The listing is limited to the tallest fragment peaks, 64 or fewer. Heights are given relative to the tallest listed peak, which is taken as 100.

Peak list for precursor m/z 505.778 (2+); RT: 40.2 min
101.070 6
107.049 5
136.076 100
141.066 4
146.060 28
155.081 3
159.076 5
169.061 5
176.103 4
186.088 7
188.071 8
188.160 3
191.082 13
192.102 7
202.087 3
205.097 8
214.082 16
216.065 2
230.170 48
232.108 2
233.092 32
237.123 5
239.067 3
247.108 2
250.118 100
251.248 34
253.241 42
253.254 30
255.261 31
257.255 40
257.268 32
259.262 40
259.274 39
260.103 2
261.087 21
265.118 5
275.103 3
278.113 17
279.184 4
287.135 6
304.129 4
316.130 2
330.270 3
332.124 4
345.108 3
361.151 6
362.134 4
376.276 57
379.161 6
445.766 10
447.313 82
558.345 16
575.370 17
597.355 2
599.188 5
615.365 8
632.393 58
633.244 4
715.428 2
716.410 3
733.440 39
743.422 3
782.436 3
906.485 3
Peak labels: y(1) = 376.276 | y(2) = 447.313 | y(3) = 575.370 | y(4) = 632.393 | y(5) = 733.440 | b(2) = 278.113 | b(3) = 379.161 | y(3)-17 = 558.345 | y(4)-17 = 615.365 | y(5)-18 = 715.428 | y(5)-17 = 716.410 | b(2)-18 = 260.103 | b(2)-17 = 261.087 | b(3)-18 = 361.151 | b(3)-17 = 362.134 | a(2) = 250.118 | int. TG-18 = 141.066 | int. TG = 159.076 | int. GQ = 186.088 | int. YT-28 = 237.123 | int. YT-18 = 247.108 | int. YT = 265.118 | int. TGQ = 287.135 | immonium Q = 101.070 | immonium Y = 136.076 | cleaved tag = 230.170
Likeliest peptide: NYTGQAK(tmt)
Confidence: confident, 99%
Share of listed intensity explained: 56% | Backbone bonds with an ion: 5 of 6 | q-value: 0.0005 | Source protein: Tetraspanin-18 (MGAL_10B049600, A0A8B6H2G9)

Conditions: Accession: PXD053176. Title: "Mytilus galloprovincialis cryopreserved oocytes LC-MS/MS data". The sample was obtained from Mytilus galloprovincialis. Sample conditions: material: oocytes; multiplexed conditions: seawater control, DMSO 1.5 M, ethylene glycol 1.5 M, each cryoprotectant with flash freezing or monitored slow freezing; fraction: 2. Peptides were generated by digestion with trypsin. The instrument in this experiment was LTQ Orbitrap Elite.